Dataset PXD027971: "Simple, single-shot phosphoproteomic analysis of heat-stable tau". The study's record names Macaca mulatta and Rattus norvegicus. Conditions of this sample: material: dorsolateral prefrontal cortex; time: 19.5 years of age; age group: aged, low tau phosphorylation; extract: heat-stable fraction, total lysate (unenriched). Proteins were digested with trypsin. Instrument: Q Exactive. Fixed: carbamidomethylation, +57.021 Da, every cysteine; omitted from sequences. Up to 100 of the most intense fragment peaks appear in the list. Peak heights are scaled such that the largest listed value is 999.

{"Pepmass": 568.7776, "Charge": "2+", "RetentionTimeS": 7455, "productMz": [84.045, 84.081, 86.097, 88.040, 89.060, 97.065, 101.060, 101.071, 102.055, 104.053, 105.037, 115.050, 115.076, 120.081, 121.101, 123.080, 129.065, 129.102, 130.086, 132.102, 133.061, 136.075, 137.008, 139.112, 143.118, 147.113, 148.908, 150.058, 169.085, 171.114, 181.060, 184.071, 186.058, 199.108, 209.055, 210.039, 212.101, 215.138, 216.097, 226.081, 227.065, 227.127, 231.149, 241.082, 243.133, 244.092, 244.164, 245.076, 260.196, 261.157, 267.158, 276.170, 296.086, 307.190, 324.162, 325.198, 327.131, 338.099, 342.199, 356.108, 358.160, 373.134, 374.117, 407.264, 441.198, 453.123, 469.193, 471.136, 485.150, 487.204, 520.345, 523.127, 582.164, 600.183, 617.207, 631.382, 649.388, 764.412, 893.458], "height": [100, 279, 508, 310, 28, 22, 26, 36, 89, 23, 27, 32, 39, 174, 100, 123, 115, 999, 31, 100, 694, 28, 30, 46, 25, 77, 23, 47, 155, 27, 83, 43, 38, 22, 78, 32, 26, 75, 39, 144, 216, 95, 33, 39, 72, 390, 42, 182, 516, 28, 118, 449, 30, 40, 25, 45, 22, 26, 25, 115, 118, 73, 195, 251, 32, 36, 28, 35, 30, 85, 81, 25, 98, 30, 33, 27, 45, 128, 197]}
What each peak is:
132.102	y1 +L
260.196	y2 +K
407.264	y3 +F
520.345	y4 +I
649.388	y5 +E
325.198	y5++
764.412	y6 +D
893.458	y7 +E
244.092	b2 +DQ
373.134	b3 +E
617.207	b5 +DE
631.382	y5-H2O
226.081	b2-H2O
227.065	b2-NH3
356.108	b3-NH3
471.136	b4-NH3
88.040	a1
216.097	a2
358.160	int. DEI
374.117	int. EDE
487.204	int. EDEI
84.045	immonium E-H2O
84.081	immonium K-NH3
86.097	immonium L/I
101.071	immonium Q
102.055	immonium E
120.081	immonium F
Candidate peptides:
1. DQEDEIFKL (confidence 0.99)
Modifications: none
Chemical formula: C50H77N11O19
Monoisotopic mass: 1135.5397 Da
Precursor error: +0.8 ppm